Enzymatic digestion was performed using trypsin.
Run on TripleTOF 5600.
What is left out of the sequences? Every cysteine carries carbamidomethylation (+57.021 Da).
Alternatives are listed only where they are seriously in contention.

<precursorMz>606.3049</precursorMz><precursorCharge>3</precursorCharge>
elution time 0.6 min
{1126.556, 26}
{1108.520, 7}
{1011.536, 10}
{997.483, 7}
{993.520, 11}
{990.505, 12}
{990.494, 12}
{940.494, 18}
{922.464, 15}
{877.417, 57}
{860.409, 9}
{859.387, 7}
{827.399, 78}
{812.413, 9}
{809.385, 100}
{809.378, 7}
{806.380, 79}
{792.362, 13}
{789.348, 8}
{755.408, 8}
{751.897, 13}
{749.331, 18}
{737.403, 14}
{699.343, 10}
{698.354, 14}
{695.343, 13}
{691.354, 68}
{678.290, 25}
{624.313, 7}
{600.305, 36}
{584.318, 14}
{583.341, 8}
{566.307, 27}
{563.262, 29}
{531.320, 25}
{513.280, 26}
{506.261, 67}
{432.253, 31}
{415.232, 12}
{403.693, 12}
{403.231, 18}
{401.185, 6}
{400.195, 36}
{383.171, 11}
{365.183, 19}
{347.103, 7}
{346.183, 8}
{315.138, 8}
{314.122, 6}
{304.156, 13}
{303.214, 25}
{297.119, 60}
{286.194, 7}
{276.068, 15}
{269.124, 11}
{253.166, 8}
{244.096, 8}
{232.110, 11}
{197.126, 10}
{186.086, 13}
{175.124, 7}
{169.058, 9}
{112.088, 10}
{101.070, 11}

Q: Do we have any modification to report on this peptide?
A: No, none.

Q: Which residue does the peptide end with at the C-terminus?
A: Lysine (K).

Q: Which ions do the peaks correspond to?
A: 303.214 y2 +RK; 432.253 y3 +E; 531.320 y4 +V; 691.354 y5 +C; 346.183 y5++; 806.380 y6 +D; 403.693 y6++; 877.417 y7 +A; 990.505 y8 +L; 695.343 y11++ +RQD; 751.897 y12++ +L; 584.318 b5; 827.399 b7 +QD; 940.494 b8 +L; 1011.536 b9 +A; 506.261 b9++; 1126.556 b10 +D; 415.232 y3-NH3; 789.348 y6-NH3; 860.409 y7-NH3; 169.058 b2-H2O; 297.119 b3-H2O; 566.307 b5-H2O; 809.385 b7-H2O; 922.464 b8-H2O; 993.520 b9-H2O; 1108.520 b10-H2O; 749.331 b13-NH3++; 600.305 precursor-H2O+++; 186.086 internal GQ; 347.103 internal ADC; 400.195 internal RQD; 513.280 internal LRQD; 101.070 immonium Q; 112.088 immonium R-NH3

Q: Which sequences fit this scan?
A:
* EGQLRQDLADCVERK | 99%

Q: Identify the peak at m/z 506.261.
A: The identity of the m/z 506.261 peak is b9++: the first 9 residues (EGQLRQDLA), charge 2+.